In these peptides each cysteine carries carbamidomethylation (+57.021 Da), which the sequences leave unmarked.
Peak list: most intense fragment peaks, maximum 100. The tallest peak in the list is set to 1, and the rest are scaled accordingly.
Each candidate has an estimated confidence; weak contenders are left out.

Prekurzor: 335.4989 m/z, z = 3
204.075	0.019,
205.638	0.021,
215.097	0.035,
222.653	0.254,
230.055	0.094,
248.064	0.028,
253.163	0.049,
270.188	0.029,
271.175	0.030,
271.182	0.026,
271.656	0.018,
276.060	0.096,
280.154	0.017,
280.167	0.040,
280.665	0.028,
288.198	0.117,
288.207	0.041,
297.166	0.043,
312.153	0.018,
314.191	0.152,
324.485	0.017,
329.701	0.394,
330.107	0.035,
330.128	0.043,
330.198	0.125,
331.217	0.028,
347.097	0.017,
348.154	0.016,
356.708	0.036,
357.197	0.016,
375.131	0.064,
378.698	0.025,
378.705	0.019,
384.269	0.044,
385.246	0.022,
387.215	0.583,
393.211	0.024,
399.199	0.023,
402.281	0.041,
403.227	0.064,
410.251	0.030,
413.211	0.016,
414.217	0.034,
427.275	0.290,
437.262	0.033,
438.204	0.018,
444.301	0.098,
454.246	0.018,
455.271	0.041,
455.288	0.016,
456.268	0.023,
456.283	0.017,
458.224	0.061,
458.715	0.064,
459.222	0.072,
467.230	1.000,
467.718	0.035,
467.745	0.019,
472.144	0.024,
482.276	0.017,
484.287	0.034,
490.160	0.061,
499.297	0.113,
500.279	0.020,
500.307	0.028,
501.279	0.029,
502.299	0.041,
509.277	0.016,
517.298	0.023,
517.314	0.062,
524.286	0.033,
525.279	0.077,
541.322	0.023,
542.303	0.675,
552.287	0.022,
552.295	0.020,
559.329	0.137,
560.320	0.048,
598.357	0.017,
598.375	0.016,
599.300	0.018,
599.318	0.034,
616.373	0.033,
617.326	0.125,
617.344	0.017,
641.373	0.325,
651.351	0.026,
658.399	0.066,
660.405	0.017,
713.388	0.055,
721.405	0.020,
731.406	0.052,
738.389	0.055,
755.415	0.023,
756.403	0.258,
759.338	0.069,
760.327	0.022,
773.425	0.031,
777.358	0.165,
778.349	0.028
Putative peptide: ACDVDLRR, 0.90
Modifications: only the fixed ones | Theoretical neutral mass: 1003.4869 Da | Protein match: Actin, cytoplasmic 2 (NEF87_003313, A0ABY6HUK8) | Location: 287-294 | Protein's organism: Candidatus Lokiarchaeum | Precursor neutral mass: 1003.475 Da | Order not shown by the fragments: none
Matched peaks:
204.075 → a2+
222.653 → y3++
270.188 → int(LR)
271.656 → y4-NH3++
280.167 → y4++
314.191 → y2-NH3+
329.701 → y5++
330.128 → int(DVD)
331.217 → y2+
347.097 → b3+
375.131 → int(CDV)
378.705 → y6-NH3++
387.215 → y6++
427.275 → y3-NH3+
444.301 → y3+
458.224 → y7-H2O++
458.715 → y7-NH3++
467.230 → y7++
484.287 → int(VDLR)
490.160 → int(CDVD)
541.322 → y4-H2O+
542.303 → y4-NH3+
559.329 → y4+
641.373 → y5-NH3+
658.399 → y5+
755.415 → y6-H2O+
756.403 → y6-NH3+
773.425 → y6+

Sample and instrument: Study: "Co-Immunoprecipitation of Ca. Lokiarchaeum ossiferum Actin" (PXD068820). Sample: Candidatus Lokiarchaeum ossiferum. Experimental condition: material: formaldehyde-crosslinked cell lysate; treatment: IgG beads (control); extract: immunoprecipitation, on-bead digest. Protein cleavage by trypsin. Instrument | timsTOF HT.